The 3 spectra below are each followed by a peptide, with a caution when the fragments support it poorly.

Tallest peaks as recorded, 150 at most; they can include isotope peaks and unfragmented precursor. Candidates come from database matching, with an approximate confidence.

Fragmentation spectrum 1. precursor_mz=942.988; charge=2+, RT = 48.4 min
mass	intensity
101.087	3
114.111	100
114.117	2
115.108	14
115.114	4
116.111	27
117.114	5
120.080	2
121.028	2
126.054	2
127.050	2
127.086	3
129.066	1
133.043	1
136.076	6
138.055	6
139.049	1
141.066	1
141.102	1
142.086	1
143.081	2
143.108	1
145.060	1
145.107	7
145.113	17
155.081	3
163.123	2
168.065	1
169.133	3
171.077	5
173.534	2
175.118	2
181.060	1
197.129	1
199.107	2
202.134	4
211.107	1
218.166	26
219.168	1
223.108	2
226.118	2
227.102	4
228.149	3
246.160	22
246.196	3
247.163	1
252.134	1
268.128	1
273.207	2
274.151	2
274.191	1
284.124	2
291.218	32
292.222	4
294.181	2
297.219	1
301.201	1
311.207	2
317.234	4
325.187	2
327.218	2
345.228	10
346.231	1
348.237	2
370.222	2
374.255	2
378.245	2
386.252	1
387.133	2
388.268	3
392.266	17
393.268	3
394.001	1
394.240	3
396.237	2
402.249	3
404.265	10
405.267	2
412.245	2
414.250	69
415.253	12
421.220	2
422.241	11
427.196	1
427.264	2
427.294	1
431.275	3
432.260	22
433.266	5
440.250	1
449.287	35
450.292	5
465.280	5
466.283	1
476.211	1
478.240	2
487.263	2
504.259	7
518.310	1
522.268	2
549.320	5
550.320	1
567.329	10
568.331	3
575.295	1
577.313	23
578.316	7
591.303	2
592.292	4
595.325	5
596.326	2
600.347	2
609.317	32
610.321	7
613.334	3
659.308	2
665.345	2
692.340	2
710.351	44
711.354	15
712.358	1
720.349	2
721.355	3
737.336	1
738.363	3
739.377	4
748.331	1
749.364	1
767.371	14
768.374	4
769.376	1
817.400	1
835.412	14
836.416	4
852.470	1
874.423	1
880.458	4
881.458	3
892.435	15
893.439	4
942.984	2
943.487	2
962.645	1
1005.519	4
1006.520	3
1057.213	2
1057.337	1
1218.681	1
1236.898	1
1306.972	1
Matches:
* [iTRAQ4plex]-TVSYN[Deamidated]GILGPEC[Carbamidomethyl]GTK[iTRAQ4plex]: high
Protein: Protein-glutamine gamma-glutamyltransferase 2 (TGM2, P21980)
What each peak is: 114.111 -> reporter ion; 114.117 -> reporter ion; 115.108 -> reporter ion; 115.114 -> reporter ion; 116.111 -> reporter ion; 117.114 -> reporter ion; 127.086 -> GP-CO internal; 133.043 -> immonium C(cam); 136.076 -> immonium Y; 155.081 -> GP internal; 199.107 -> PE-CO internal; 218.166 -> a1; 219.168 -> a1 iso1; 227.102 -> PE internal; 246.160 -> b1; 247.163 -> b1 iso1; 273.207 -> y1-H2O; 274.191 -> y1-NH3; 284.124 -> GPE internal; 291.218 -> y1; 292.222 -> y1 iso1; 317.234 -> a2; 327.218 -> b2-H2O; 345.228 -> b2; 346.231 -> b2 iso1; 374.255 -> y2-H2O; 387.133 -> PEC[Carbamidomethyl] internal; 392.266 -> y2; 393.268 -> y2 iso1; 404.265 -> a3; 405.267 -> a3 iso1; 414.250 -> b3-H2O; 415.253 -> b3-H2O iso1; 431.275 -> y3-H2O; 432.260 -> b3; 433.266 -> b3 iso1; 449.287 -> y3; 450.292 -> y3 iso1; 567.329 -> a4; 568.331 -> a4 iso1; 577.313 -> b4-H2O; 578.316 -> b4-H2O iso1; 591.303 -> y4-H2O; 592.292 -> y4-NH3; 595.325 -> b4; 596.326 -> b4 iso1; 609.317 -> y4; 610.321 -> y4 iso1; 692.340 -> b5-H2O; 710.351 -> b5; 711.354 -> b5 iso1; 712.358 -> b5 iso2; 720.349 -> y5-H2O; 738.363 -> y5; 739.377 -> a6; 749.364 -> b6-H2O; 767.371 -> b6; 768.374 -> b6 iso1; 769.376 -> b6 iso2; 817.400 -> y6-H2O; 835.412 -> y6; 836.416 -> y6 iso1; 874.423 -> y7-H2O; 880.458 -> b7; 881.458 -> b7 iso1; 892.435 -> y7; 893.439 -> y7 iso1; 942.984 -> parent(2+); 943.487 -> parent(2+) iso1; 1005.519 -> y8; 1006.520 -> y8 iso1

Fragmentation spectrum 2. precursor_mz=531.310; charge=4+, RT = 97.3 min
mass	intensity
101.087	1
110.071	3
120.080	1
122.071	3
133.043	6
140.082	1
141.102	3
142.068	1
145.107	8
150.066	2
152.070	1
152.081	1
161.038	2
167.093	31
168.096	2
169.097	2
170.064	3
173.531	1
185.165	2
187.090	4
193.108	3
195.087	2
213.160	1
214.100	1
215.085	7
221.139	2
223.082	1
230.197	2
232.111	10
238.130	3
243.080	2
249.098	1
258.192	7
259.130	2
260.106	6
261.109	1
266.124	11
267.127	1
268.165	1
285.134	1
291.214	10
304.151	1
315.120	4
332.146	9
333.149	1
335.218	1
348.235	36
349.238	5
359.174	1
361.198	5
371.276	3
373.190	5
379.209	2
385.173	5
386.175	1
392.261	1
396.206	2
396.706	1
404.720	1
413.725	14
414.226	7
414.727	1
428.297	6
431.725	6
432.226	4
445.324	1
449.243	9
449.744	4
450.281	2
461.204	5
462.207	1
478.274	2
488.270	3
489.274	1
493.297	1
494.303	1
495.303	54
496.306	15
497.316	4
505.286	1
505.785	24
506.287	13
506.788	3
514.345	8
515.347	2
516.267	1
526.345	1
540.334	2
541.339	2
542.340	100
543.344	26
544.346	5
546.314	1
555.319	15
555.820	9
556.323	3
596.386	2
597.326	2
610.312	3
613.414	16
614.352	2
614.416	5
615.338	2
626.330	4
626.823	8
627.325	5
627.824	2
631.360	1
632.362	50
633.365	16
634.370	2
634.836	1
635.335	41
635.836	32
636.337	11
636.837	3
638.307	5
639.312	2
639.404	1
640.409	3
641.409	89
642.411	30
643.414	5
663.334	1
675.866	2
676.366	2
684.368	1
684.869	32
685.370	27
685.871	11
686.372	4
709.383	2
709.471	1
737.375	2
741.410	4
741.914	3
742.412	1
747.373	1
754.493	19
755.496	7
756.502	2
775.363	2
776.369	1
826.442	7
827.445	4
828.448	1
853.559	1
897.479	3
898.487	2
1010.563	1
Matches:
* [iTRAQ4plex]-LLGNVLVC[Carbamidomethyl]VLAH[Carbamidomethyl]HFGK[iTRAQ4plex]: medium
What each peak is: 110.071 -> immonium H; 120.080 -> immonium F; 133.043 -> immonium C(cam); 145.107 -> tag ion; 185.165 -> VL-CO internal; 213.160 -> VL internal; 230.197 -> a1; 232.111 -> VC[Carbamidomethyl]-CO internal; 238.130 -> AH[Carbamidomethyl]-CO internal; 258.192 -> b1; 260.106 -> VC[Carbamidomethyl] internal; 261.109 -> VC[Carbamidomethyl] internal iso1; 266.124 -> AH[Carbamidomethyl] internal; 267.127 -> AH[Carbamidomethyl] internal iso1; 285.134 -> HF internal; 291.214 -> y1; 304.151 -> H[Carbamidomethyl]H-CO internal; 332.146 -> H[Carbamidomethyl]H internal; 333.149 -> H[Carbamidomethyl]H internal iso1; 348.235 -> y2; 349.238 -> y2 iso1; 359.174 -> VC[Carbamidomethyl]V internal; 371.276 -> b2; 373.190 -> LVC[Carbamidomethyl] internal; 379.209 -> LAH[Carbamidomethyl] internal; 413.725 -> y5(2+); 414.226 -> y5(2+) iso1; 414.727 -> y5(2+) iso2; 428.297 -> b3; 449.243 -> y6(2+); 449.744 -> y6(2+) iso1; 478.274 -> y3-NH3; 495.303 -> y3; 496.306 -> y3 iso1; 505.785 -> y7(2+); 506.287 -> y7(2+) iso1; 506.788 -> y7(2+) iso2; 514.345 -> a4; 515.347 -> a4 iso1; 516.267 -> LAH[Carbamidomethyl]H internal; 542.340 -> b4; 543.344 -> b4 iso1; 544.346 -> b4 iso2; 555.319 -> y8(2+); 555.820 -> y8(2+) iso1; 556.323 -> y8(2+) iso2; 613.414 -> a5; 614.352 -> y4-H2O; 614.416 -> a5 iso1; 615.338 -> y4-NH3; 626.823 -> y9-NH3(2+); 627.325 -> y9-NH3(2+) iso1; 627.824 -> y9-NH3(2+) iso2; 632.362 -> y4; 633.365 -> y4 iso1; 634.370 -> y4 iso2; 635.335 -> y9(2+); 635.836 -> y9(2+) iso1; 636.337 -> y9(2+) iso2; 636.837 -> y9(2+) iso3; 641.409 -> b5; 642.411 -> b5 iso1; 643.414 -> b5 iso2; 684.869 -> y10(2+); 685.370 -> y10(2+) iso1; 685.871 -> y10(2+) iso2; 686.372 -> y10(2+) iso3; 741.410 -> y11(2+); 741.914 -> y11(2+) iso1; 742.412 -> y11(2+) iso2; 754.493 -> b6; 755.496 -> b6 iso1; 756.502 -> b6 iso2; 826.442 -> y5; 827.445 -> y5 iso1; 828.448 -> y5 iso2; 853.559 -> b7; 897.479 -> y6; 898.487 -> y6 iso1; 1010.563 -> y7

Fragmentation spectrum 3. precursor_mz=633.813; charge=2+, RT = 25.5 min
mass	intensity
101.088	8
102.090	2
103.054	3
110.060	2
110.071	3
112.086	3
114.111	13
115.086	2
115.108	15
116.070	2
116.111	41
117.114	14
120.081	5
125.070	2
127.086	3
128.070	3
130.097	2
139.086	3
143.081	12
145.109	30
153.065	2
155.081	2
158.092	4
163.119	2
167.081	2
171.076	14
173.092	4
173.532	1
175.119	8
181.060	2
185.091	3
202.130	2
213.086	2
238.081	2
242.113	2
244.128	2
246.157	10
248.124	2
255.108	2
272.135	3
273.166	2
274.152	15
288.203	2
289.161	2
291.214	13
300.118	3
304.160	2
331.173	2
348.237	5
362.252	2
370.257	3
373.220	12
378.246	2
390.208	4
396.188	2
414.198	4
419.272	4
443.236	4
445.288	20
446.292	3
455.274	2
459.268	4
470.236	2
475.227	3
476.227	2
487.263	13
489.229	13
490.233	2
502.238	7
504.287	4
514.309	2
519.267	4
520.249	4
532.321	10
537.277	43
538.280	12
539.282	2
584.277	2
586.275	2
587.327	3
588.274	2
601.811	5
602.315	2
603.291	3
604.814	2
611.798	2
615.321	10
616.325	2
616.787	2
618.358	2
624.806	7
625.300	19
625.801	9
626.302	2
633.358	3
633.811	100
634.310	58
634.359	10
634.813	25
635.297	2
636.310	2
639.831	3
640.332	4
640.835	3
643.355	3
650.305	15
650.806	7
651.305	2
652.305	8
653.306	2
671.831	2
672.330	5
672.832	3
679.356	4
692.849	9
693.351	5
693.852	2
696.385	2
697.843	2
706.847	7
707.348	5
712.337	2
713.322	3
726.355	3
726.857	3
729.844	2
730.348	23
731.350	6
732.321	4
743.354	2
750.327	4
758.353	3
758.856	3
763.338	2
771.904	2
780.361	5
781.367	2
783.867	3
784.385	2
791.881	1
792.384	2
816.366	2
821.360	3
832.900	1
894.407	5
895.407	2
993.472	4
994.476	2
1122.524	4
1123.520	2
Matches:
* [iTRAQ4plex]-EVNQDFTNR: high
Protein: Fibrinogen alpha chain (FGA, P02671)
What each peak is: 112.086 -> immonium R-NH3; 114.111 -> reporter ion; 115.108 -> reporter ion; 116.111 -> reporter ion; 117.114 -> reporter ion; 120.081 -> immonium F; 145.109 -> tag ion; 158.092 -> y1-NH3; 175.119 -> y1; 246.157 -> a1; 272.135 -> y2-NH3; 274.152 -> b1; 289.161 -> y2; 373.220 -> b2; 390.208 -> y3; 459.268 -> a3; 470.236 -> b3-NH3; 487.263 -> b3; 519.267 -> y4-H2O; 520.249 -> y4-NH3; 537.277 -> y4; 538.280 -> y4 iso1; 539.282 -> y4 iso2; 587.327 -> a4; 615.321 -> b4; 616.325 -> b4 iso1; 624.806 -> parent-H2O(2+); 625.300 -> parent-NH3(2+); 625.801 -> parent-NH3(2+) iso1; 626.302 -> parent-NH3(2+) iso2; 633.811 -> parent(2+); 634.310 -> parent(2+) iso1; 634.813 -> parent(2+) iso2; 652.305 -> y5; 653.306 -> y5 iso1; 712.337 -> b5-H2O; 713.322 -> b5-NH3; 730.348 -> b5; 731.350 -> b5 iso1; 763.338 -> y6-NH3; 780.361 -> y6; 781.367 -> y6 iso1; 894.407 -> y7; 895.407 -> y7 iso1; 993.472 -> y8; 994.476 -> y8 iso1

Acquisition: The sample analysed here came from Homo sapiens. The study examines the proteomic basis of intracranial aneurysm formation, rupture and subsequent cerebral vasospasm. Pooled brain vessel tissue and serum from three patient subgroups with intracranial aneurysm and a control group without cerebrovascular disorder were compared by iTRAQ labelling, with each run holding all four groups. Recorded for this sample: material: brain vessel tissue; groups in itraq mix: control and three intracranial aneurysm subgroups (pooled). Cleavage enzyme: trypsin. Measured on LTQ Orbitrap (HCD).